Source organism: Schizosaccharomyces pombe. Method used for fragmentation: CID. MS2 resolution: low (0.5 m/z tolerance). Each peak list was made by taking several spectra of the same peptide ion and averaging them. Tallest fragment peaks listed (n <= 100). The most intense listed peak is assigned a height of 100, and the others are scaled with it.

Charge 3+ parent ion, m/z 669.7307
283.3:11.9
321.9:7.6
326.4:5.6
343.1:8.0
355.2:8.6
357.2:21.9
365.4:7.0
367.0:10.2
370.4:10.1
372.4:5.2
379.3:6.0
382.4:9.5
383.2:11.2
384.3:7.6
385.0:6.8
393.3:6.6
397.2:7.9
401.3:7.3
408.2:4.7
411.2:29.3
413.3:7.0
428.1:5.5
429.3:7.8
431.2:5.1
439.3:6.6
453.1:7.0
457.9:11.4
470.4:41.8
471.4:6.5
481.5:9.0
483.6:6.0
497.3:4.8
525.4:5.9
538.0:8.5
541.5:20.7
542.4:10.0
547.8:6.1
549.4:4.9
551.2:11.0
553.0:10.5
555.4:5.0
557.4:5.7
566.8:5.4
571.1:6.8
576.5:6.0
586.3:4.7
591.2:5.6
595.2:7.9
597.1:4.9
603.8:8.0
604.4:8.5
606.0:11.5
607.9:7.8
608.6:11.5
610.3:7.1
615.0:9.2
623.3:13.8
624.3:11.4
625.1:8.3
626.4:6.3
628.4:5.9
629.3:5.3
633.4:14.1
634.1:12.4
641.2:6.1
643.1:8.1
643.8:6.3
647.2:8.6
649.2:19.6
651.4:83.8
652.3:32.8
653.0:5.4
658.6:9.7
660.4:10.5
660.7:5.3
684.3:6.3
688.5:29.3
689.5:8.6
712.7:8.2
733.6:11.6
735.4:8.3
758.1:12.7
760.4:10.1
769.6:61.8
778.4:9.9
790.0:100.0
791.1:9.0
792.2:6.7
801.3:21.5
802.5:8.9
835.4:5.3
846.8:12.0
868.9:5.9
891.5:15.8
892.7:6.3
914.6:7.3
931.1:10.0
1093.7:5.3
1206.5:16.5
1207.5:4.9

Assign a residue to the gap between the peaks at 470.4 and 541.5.
The separation is 71.1, consistent with alanine (A) at residue mass 71.0.

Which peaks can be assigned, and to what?
470.4 [y4], 541.5 [y5], 688.5 [y6], 914.6 [y8], 457.9 [y8^2+], 571.1 [y10^2+], 790.0 [y14^2+], 846.8 [y15^2+], 429.3 [b4], 1093.7 [b10], 660.4 [b12^2+], 769.6 [b14^2+], 411.2 [b4-H2O], 651.4 [b12-H2O^2+], 471.4 [y4 isotope], 542.4 [y5 isotope], 689.5 [y6 isotope]

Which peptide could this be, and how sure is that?
ESVIPEPDLLIIFAPLLK
Estimated probability: 0.99

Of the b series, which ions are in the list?
b4, b10, b12 and b14.

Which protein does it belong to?
Dehydrodolichyl diphosphate synthase complex subunit nus1 (nus1, Q9Y7K8), residues 197 to 214.